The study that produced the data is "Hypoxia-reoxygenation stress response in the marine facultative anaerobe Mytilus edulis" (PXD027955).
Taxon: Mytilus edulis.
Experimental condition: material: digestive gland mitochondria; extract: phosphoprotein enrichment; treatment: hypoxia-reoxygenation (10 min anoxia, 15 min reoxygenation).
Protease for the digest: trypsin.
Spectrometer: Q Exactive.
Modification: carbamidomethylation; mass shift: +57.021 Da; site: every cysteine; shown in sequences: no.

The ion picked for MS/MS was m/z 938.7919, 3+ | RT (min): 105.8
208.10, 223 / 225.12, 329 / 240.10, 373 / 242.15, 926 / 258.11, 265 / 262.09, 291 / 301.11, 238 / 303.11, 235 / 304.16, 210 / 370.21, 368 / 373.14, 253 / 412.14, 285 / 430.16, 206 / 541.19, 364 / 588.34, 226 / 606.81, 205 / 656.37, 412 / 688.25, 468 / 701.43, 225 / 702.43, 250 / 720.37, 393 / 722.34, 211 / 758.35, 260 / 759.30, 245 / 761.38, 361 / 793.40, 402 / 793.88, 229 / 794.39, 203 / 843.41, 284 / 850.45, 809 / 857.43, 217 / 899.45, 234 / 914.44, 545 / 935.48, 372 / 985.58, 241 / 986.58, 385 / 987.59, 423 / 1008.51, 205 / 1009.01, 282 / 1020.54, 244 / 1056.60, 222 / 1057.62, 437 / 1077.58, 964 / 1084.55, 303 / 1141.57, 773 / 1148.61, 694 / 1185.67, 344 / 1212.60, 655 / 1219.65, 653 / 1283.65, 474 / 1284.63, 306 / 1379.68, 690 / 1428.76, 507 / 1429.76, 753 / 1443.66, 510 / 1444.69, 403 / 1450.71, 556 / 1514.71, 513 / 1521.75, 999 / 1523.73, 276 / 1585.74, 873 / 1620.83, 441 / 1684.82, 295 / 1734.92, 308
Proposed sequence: LQQEDGQFALVAACAAGGIGHGM[Oxidation]LVER
Assignment confidence: 0.99
Modified residues: oxidation on M23; Monoisotopic mass: 2813.3589 Da; Explained intensity: 61%; From protein: acetyl-CoA C-acyltransferase (MEDL_21777, A0A8S3RL88); Protein positions: 417-443; Protein's organism: Mytilus edulis
Ion assignments:
304.16 y2
720.37 y6
857.43 y7
914.44 y8
1084.55 y10
1141.57 y11
1212.60 y12
606.81 y12(2+)
1283.65 y13
1443.66 y14
722.34 y14(2+)
1514.71 y15
1585.74 y16
1684.82 y17
899.45 y18(2+)
1008.51 y20(2+)
242.15 b2
370.21 b3
656.37 y6-CH4SO
850.45 y8-CH4SO
1077.58 y11-CH4SO
1148.61 y12-CH4SO
1219.65 y13-CH4SO
1379.68 y14-CH4SO
1450.71 y15-CH4SO
1521.75 y16-CH4SO
1620.83 y17-CH4SO
225.12 b2-NH3
301.11 internal DGQ
303.11 internal AAC
373.14 internal QED
430.16 internal QEDG
1009.01 y20(2+)+i